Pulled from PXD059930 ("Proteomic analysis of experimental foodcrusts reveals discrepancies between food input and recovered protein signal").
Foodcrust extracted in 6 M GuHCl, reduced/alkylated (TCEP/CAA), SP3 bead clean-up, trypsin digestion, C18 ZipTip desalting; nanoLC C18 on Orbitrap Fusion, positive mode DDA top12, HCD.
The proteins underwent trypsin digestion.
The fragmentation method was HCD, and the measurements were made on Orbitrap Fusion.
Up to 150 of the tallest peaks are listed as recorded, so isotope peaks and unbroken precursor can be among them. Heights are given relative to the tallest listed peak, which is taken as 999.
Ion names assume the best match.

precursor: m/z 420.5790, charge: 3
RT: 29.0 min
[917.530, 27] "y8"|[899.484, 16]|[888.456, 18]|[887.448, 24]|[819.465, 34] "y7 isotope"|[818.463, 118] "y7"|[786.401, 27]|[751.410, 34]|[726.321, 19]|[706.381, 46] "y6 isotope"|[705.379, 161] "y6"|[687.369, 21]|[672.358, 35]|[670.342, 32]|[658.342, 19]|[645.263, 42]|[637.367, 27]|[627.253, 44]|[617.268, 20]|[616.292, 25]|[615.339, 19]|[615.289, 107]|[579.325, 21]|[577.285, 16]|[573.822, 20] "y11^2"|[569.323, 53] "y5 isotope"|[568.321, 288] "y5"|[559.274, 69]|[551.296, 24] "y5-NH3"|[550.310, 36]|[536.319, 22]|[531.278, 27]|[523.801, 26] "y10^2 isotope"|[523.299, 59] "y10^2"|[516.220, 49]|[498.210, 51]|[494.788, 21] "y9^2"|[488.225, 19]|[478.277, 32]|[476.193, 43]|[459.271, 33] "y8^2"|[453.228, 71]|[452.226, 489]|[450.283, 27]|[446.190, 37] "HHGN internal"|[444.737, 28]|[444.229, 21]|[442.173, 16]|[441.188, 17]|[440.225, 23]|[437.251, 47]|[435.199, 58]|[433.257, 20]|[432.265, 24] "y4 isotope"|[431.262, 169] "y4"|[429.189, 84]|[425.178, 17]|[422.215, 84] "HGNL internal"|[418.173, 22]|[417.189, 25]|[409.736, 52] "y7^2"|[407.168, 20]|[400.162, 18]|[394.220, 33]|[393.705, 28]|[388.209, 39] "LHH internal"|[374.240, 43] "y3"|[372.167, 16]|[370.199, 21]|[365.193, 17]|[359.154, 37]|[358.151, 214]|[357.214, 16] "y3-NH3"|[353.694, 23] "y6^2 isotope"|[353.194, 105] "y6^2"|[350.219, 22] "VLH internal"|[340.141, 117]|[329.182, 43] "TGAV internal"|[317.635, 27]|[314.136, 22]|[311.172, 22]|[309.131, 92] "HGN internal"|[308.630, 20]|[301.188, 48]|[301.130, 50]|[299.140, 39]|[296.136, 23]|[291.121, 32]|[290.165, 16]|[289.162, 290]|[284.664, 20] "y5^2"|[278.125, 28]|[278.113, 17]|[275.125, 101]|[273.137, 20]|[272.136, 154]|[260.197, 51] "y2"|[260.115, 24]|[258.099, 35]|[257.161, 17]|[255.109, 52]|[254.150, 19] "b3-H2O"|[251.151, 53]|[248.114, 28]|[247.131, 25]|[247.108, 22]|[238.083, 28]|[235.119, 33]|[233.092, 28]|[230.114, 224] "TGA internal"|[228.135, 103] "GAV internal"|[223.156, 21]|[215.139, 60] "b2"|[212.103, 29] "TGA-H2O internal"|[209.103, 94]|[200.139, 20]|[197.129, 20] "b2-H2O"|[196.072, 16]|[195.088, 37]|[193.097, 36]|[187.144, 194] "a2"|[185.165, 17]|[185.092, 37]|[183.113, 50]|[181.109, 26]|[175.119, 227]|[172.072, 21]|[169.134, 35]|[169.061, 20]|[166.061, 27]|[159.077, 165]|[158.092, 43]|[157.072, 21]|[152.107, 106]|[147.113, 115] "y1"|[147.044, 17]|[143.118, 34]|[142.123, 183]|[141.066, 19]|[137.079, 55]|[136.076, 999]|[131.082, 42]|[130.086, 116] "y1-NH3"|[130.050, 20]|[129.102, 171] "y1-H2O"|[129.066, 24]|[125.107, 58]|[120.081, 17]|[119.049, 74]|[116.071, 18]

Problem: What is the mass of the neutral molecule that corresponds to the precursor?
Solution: Mass (neutral) 1258.715 Da, computed as (m/z − 1.00728) × 3.

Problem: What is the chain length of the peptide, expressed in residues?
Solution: 12 residues.

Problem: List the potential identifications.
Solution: LTGAVLHHGNLK
Reliability: 99%

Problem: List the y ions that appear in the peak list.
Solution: y1, y2, y3, y4, y5, y6, y7, y8, y9, y10 and y11.

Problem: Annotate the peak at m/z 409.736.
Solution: Ion y7^2 is the peak at m/z 409.736: the last 7 residues (LHHGNLK), charge 2+.